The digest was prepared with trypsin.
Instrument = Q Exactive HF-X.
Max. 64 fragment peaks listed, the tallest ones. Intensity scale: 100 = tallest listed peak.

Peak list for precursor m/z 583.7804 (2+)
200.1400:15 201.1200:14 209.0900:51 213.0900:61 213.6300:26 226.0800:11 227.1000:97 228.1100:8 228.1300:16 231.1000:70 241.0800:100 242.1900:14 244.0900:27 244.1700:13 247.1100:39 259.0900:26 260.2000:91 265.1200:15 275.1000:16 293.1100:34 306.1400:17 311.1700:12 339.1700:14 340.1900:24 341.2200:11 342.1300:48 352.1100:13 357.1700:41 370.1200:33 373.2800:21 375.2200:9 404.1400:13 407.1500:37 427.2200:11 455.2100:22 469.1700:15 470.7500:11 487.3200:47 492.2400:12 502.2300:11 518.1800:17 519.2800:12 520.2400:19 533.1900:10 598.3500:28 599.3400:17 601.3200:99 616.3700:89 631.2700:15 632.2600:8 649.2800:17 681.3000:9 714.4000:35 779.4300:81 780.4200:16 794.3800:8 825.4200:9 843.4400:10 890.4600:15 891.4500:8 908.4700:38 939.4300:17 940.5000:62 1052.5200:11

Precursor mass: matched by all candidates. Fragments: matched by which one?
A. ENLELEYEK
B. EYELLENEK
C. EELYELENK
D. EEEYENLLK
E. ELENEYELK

The answer is D.

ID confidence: 0.99
Peak labels: 231.1000 [a2], 241.0800 [b2-H2O], 244.1700 [y4(2+)], 259.0900 [b2], 260.2000 [y2], 341.2200 [int(NLL)], 370.1200 [b3-H2O], 373.2800 [y3], 487.3200 [y4], 520.2400 [int(YENL)], 533.1900 [b4-H2O], 598.3500 [y5-H2O], 599.3400 [y5-NH3], 616.3700 [y5], 779.4300 [y6], 890.4600 [y7-H2O], 891.4500 [y7-NH3], 908.4700 [y7]